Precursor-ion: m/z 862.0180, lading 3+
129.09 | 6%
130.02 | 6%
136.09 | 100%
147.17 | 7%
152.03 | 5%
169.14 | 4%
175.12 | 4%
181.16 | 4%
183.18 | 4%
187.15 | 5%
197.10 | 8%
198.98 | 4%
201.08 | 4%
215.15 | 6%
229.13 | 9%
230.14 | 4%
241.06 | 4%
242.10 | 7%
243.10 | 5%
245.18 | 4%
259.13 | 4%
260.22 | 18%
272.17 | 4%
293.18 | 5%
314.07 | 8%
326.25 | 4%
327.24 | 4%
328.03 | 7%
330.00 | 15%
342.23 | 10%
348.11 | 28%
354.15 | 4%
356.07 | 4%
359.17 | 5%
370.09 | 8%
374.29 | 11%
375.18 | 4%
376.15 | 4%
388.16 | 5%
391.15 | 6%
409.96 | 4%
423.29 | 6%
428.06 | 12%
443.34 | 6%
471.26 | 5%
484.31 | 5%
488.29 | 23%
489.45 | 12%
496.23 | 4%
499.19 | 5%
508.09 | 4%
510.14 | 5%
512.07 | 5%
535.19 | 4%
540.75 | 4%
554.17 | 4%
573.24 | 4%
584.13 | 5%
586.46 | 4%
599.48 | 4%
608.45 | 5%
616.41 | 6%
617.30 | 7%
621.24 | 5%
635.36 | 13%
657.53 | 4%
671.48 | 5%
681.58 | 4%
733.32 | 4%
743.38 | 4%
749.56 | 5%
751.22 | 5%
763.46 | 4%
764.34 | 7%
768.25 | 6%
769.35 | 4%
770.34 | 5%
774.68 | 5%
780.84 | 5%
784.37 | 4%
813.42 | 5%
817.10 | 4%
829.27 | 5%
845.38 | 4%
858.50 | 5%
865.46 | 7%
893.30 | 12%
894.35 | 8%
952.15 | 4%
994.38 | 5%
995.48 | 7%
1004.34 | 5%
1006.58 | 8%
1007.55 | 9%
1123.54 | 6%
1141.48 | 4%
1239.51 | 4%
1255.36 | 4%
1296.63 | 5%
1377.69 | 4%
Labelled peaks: y1 +K 147.17; y2 +L 260.22; y3 +M 391.15; y4 +P 488.29; y5 +F 635.36; y6 +E 764.34; y7 +E 893.30; y8 +L 1006.58; y1-H2O 129.09; y3-NH3 374.29; y4-NH3 471.26; y5-H2O 617.30; a2 215.15; y3-NH3 isotope 375.18; y7 isotope 894.35
Assignment: ELS(ph)EES(ph)EDEELQLEEFPMLK (confidence 99%)
PTMs: phosphorylation on S3 and phosphorylation on S6 | Cleavages seen: 8 of 19 | Protein match: DnaJ homolog subfamily C member 2 (Dnajc2, P54103) | Position in protein: 58-77 | Measured neutral mass: 2583.032 Da

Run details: This sample is of Mus musculus origin. Instrument = Orbitrap Fusion Lumos. The fragment scans are low resolution (about ±0.5 m/z).